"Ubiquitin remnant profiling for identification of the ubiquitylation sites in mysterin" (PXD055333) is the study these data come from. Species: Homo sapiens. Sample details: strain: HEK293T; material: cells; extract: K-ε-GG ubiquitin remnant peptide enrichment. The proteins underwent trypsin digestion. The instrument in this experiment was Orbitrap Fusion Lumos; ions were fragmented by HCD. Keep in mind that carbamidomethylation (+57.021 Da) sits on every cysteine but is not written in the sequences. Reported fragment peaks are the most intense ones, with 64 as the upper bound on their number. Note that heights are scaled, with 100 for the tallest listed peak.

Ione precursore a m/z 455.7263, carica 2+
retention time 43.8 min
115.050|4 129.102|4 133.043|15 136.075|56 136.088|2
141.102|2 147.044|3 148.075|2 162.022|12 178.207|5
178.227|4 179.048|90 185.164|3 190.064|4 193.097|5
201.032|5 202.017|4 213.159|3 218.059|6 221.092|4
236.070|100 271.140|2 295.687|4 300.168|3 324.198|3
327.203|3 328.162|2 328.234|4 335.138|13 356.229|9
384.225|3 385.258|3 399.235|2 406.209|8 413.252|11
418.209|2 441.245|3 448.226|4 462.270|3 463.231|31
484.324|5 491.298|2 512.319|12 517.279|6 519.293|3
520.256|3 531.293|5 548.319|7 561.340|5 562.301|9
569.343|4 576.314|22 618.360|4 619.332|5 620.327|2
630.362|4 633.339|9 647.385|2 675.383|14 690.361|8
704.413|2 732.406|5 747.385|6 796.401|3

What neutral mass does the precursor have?
M = (m/z − 1.00728) × 2 = 909.438 Da.

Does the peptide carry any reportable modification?
Yes. The peptide carries the following: a diglycine remnant of ubiquitin on K3.

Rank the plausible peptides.
#1 YGK(+114.04)IVGC (99%)

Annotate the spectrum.
ion	m/z
y2	236.070
y1	179.048
imm. Y	136.075
b3	463.231
b4	576.314
imm. C(cam)	133.043
b5	675.383
y3	335.138
int. GK(+114.04)IV	512.319
int. GK(+114.04)I	413.252
int. K(+114.04)I	356.229
y5	690.361
a4	548.319
y6	747.385
y2-H2O	218.059
a2	193.097
b6	732.406
y4	448.226
b2	221.092
int. K(+114.04)I-CO	328.234
int. GK(+114.04)	300.168
int. IV-CO	185.164
int. IV	213.159
a5	647.385
a6	704.413

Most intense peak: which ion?
What appears at m/z 236.070 is y2, namely the last 2 residues (GC), charge 1+.